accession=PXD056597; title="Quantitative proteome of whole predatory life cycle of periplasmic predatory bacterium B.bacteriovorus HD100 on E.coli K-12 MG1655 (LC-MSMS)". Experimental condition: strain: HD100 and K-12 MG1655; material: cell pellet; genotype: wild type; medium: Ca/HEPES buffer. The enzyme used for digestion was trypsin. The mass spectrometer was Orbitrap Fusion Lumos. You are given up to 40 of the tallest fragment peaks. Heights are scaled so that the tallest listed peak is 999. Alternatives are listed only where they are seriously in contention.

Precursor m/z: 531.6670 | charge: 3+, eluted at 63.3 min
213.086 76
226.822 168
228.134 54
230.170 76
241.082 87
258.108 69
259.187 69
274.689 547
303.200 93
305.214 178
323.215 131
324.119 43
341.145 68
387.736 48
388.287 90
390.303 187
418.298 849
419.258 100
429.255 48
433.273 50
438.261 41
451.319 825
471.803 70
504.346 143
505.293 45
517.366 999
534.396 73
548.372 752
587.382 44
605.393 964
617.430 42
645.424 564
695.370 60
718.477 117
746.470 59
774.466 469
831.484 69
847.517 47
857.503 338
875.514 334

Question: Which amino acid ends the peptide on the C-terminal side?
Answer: Lysine (K).

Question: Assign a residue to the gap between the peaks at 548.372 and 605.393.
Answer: gap=57.021; residue=glycine (G); residue mass=57.021

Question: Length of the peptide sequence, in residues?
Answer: 9 residues in total.

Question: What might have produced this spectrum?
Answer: (tmtpro)-IVQETIGPK(tmtpro)
Assignment confidence: secure, 99%

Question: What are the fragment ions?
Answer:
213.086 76 unassigned
226.822 168 unassigned
228.134 54 VQ internal
230.170 76 unassigned
241.082 87 unassigned
258.108 69 QE internal
259.187 69 unassigned
274.689 547 y2++
303.200 93 y3++
305.214 178 intact tag
323.215 131 unassigned
324.119 43 unassigned
341.145 68 unassigned
387.736 48 unassigned
388.287 90 unassigned
390.303 187 a1
418.298 849 b1
419.258 100 unassigned
429.255 48 unassigned
433.273 50 unassigned
438.261 41 unassigned
451.319 825 y1
471.803 70 unassigned
504.346 143 unassigned
505.293 45 unassigned
517.366 999 b2
534.396 73 unassigned
548.372 752 y2
587.382 44 y3-H2O
605.393 964 y3
617.430 42 a3
645.424 564 b3
695.370 60 unassigned
718.477 117 y4
746.470 59 a4
774.466 469 b4
831.484 69 unassigned
847.517 47 a5
857.503 338 b5-H2O
875.514 334 b5

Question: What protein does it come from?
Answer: Uncharacterized protein (Bd3355, Q6MI24), residues 446 to 454.

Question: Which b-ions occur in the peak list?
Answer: b1, b2, b3, b4 and b5.